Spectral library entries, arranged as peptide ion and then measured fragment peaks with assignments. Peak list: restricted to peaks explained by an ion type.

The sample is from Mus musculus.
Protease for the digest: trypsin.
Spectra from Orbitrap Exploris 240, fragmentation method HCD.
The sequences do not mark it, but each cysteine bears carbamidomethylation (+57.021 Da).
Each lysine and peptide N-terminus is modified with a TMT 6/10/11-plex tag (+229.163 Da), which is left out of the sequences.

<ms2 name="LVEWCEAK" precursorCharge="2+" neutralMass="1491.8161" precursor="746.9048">
<productMz>133.0412 159.0895 229.1149 230.1665 290.0762 315.2545 343.2491 347.1118 361.1124 376.2703 414.3218 415.1912 442.3162 447.3063 458.1418 476.1526 543.3622 547.1884 558.3370 571.3567 576.3470 718.3635 719.3488 729.4384 736.3741 737.8989 757.4325 889.4653 905.4280 917.4603 922.4506 1018.5060 1033.4807 1046.5006 1051.4908 1089.5432 1117.5363 1132.5458 1150.5576</productMz>
<intensity>2.5 5.4 1.5 100.0 2.4 29.6 55.4 1.8 2.0 27.8 9.0 1.0 33.0 29.3 1.1 3.3 11.7 1.0 3.5 57.3 17.5 1.2 1.5 12.0 34.1 2.5 17.0 9.8 1.0 15.1 34.6 8.1 5.2 20.0 28.9 3.1 8.6 1.2 24.5</intensity>
<ann>"imm. C(cam)" "imm. W" "internal VE" "intact tag" "internal CE" "a1" "b1" "internal WC" "internal CEA" "y1" "a2" "internal VEW" "b2" "y2" "internal EWC-H2O" "internal EWC" "a3" "internal WCEA" "y3-H2O" "b3" "y3" "y4-H2O" "y4-NH3" "a4" "y4" "precursor-H2O++" "b4" "a5" "y5-NH3" "b5" "y5" "a6" "y6-H2O" "b6" "y6" "a7" "b7" "y7-H2O" "y7"</ann>
</ms2>
Probability correct: 0.99

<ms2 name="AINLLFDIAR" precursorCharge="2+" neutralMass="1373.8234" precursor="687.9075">
<productMz>112.0853 120.0790 157.1315 158.0898 175.1161 185.1254 227.1714 228.1304 229.1258 230.1661 246.1519 263.0979 273.2077 301.2021 341.2126 342.2083 359.2342 376.1803 386.2899 414.2848 454.2946 474.2587 500.3327 528.3260 613.4128 621.3258 641.4080 679.3998 726.4955 734.4067 754.4890 847.4911 901.5575 944.5028 961.5291 999.5502 1016.5804 1074.6094</productMz>
<intensity>6.6 29.5 3.0 10.7 76.5 5.5 3.8 9.4 20.8 56.4 7.1 4.9 26.2 43.3 16.5 6.0 95.7 11.7 10.6 21.2 3.2 10.3 3.7 66.6 20.7 13.0 100.0 2.6 5.6 15.4 48.9 14.0 7.8 8.9 27.6 4.3 74.8 23.7</intensity>
<ann>"imm. R-NH3" "imm. F" "internal IA-CO" "y1-NH3" "y1" "internal IA" "internal LL" "internal IN" "y2-NH3" "intact tag" "y2" "internal FD" "a1" "b1" "internal INL" "y3-NH3" "y3" "internal LFD" "a2" "b2" "internal INLL" "y4" "a3" "b3" "a4" "y5" "b4" "precursor-NH3++" "a5" "y6" "b5" "y7" "b6" "y8-NH3" "y8" "b7-NH3" "b7" "y9"</ann>
</ms2>
Probability correct: 0.99

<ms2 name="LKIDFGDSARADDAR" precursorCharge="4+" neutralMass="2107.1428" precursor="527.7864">
<productMz>112.0855 120.0790 158.0902 159.0744 175.1162 229.1257 230.1667 246.1523 315.2543 343.2486 350.7544 361.1781 431.2048 464.8084 471.3420 476.2025 538.3412 547.2371 566.8534 583.3185 589.2948 590.7621 621.6622 621.9966 624.3644 658.8716 667.8787 668.3833 686.3101</productMz>
<intensity>8.1 9.0 5.1 2.8 26.6 5.4 21.6 100.0 4.9 3.7 4.3 10.0 12.9 27.1 2.6 3.4 3.0 13.3 5.4 2.7 3.3 6.8 18.1 29.7 21.2 4.7 3.7 4.6 3.5</intensity>
<ann>"imm. R-NH3" "imm. F" "y1-NH3" "internal SA" "y1" "y2-NH3" "intact tag" "y2" "a1" "b1" "b2++" "y3" "y8++" "b4++" "internal KI" "y4" "b5++" "y5" "b6++" "b12+++" "y14+++" "y11++" "b13+++" "b13+++ isotope" "b7++" "b8-H2O++" "b8++" "b8++ isotope" "y6-NH3"</ann>
</ms2>
Probability correct: 0.99